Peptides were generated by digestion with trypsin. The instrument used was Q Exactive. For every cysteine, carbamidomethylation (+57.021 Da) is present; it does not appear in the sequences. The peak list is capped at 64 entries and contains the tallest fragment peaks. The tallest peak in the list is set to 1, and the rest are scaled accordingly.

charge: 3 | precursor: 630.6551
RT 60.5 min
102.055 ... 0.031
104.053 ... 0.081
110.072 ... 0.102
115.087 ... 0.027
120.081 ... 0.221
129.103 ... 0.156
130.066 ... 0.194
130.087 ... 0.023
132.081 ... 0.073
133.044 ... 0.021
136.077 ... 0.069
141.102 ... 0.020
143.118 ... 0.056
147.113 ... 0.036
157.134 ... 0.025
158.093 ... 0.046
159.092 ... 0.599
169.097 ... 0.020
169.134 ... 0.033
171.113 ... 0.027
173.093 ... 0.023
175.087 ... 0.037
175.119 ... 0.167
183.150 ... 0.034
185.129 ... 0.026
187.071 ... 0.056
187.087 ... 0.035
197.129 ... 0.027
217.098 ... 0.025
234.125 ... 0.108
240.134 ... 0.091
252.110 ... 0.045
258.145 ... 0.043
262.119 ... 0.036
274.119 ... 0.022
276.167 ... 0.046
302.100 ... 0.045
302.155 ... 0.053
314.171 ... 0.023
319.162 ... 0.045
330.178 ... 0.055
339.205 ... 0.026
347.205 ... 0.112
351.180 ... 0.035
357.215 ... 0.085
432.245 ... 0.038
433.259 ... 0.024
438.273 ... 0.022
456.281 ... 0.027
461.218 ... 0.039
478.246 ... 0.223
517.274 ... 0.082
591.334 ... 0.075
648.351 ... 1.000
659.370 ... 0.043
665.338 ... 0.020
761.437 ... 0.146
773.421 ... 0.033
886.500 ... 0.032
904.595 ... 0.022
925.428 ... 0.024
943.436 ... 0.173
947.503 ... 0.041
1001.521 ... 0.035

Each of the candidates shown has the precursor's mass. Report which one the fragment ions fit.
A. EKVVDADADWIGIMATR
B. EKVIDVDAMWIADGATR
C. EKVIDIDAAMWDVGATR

Best fit: A
Counting the matched b and y ions gives 12 for A, 5 for B and 5 for C.

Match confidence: 99%
What each peak is: a1 at 102.055, M immonium at 104.053, int. IG-CO at 143.118, y1-NH3 at 158.093, W immonium at 159.092, int. IG at 171.113, int. AT at 173.093, y1 at 175.119, int. DA at 187.071, b2-H2O at 240.134, b2 at 258.145, y2 at 276.167, int. DAD at 302.100, int. GIM at 302.155, int. VVD at 314.171, y3-NH3 at 330.178, b3-H2O at 339.205, y3 at 347.205, b3 at 357.215, b4-H2O at 438.273, b4 at 456.281, y4-NH3 at 461.218, y4 at 478.246, y5 at 591.334, y6 at 648.351, y7 at 761.437, b9-H2O at 925.428, b9 at 943.436, y8 at 947.503